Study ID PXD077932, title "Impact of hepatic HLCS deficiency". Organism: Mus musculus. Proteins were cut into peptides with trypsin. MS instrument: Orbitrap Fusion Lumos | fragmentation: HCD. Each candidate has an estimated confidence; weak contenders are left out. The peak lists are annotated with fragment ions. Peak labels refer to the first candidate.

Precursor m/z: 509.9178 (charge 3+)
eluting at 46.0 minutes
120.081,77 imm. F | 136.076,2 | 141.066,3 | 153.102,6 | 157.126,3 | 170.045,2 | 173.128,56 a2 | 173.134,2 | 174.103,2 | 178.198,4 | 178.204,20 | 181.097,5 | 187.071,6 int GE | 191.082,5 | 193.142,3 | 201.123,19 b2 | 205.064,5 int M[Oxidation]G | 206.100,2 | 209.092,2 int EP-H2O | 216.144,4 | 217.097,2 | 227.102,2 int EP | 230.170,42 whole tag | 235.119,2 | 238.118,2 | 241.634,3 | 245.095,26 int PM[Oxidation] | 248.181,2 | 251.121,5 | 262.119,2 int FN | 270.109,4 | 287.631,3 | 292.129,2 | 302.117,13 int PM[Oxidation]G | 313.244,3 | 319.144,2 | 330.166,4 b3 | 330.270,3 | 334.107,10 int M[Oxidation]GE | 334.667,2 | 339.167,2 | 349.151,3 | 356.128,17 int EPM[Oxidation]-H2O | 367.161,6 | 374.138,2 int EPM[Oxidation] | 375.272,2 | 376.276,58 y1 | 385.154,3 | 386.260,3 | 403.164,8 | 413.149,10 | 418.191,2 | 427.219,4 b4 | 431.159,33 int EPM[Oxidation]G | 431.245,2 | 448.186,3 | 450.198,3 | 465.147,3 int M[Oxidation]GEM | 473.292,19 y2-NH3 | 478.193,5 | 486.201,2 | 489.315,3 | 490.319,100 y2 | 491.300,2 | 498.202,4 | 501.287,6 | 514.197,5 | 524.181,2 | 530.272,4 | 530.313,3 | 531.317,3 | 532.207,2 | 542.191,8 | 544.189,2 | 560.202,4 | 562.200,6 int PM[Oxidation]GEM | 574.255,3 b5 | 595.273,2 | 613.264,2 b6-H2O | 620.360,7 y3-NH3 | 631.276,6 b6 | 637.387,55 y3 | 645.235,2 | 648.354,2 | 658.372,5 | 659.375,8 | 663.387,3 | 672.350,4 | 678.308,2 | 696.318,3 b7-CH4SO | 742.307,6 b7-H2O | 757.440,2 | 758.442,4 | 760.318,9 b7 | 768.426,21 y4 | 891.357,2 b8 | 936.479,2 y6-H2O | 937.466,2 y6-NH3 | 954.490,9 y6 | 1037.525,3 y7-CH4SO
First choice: TVEPM[Oxidation]GEMFNK[TMT6plex] (prob. 99%)
Molecular formula: C63[13C]4H107N14[15N]O21S2 | Backbone bonds with an ion: 9 of 10 | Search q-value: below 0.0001 | Source protein: Apolipoprotein A-IV (Apoa4, P06728) | Order taken from the database: T1-V2